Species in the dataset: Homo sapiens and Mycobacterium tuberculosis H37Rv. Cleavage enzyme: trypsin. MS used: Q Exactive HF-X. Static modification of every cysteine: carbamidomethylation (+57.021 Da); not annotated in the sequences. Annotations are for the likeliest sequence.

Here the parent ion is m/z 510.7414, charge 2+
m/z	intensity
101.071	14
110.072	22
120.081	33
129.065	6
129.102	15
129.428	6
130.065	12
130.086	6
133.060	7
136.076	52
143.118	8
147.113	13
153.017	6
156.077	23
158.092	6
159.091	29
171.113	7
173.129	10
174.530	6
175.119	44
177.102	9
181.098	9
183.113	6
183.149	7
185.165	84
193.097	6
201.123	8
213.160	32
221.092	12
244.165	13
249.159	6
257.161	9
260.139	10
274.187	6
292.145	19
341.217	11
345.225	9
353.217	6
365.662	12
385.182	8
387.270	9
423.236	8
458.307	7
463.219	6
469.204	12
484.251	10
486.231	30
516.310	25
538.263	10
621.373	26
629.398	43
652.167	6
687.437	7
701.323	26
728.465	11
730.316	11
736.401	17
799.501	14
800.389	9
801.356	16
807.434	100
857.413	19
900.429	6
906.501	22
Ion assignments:
Imm-F	120.08
Imm-Y	136.08
y_1-NH3	158.09
y_1	175.12
a_2	193.10
b_2	221.09
y_3	423.24
y_4	538.26
y_5	701.32
y_6	800.39
y_7	857.41
Plausible peptides: {"YGVYDFTR": 0.99}
Mods: none; Mass error: -2.9 ppm; Bond coverage: 6 of 7; Protein: Probable carboxylic ester hydrolase LipM (lipM, Q50681); Position in protein: 297-304; Specificity: one end was not made by the enzyme; Stretches of unproven order: F6-T7